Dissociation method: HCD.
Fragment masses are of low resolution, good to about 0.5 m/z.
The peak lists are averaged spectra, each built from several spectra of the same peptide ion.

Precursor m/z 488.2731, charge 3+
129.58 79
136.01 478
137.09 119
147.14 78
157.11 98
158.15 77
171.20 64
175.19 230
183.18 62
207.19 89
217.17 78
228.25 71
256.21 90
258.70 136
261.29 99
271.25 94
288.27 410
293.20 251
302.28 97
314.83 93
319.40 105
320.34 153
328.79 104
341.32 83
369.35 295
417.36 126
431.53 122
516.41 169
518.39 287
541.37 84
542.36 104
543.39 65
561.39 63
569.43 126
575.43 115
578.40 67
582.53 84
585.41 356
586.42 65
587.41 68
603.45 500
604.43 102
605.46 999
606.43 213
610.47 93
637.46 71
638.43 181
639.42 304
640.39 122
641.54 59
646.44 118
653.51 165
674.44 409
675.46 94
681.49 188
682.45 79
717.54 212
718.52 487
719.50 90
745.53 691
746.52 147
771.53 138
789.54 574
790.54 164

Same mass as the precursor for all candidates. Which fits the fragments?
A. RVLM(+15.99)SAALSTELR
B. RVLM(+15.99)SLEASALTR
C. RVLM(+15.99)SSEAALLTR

Option A: RVLM(+15.99)SAALSTELR. b and y ions matched to peaks: 16 for A, 9 for B and 9 for C.

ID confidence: 0.99
Ions assigned: y5 at 605.46; b7 at 745.53; y7 at 789.54; b5 at 603.45; y6 at 718.52; y2 at 288.27; b6 at 674.44; b5-H2O at 585.41; b3 at 369.35; y4 at 518.39; y1 at 175.19; y5 iso1 at 606.43; b4 at 516.41; y7 iso1 at 790.54; b7 iso1 at 746.52; b4(2+) at 258.70; y3 at 417.36; a5 at 575.43; b6-H2O(2+) at 328.79; b5(2+) at 302.28; y2-NH3 at 271.25; b6 iso1 at 675.46; y6 iso1 at 719.50; b2 at 256.21; a3 at 341.32; a2 at 228.25; y5-H2O at 587.41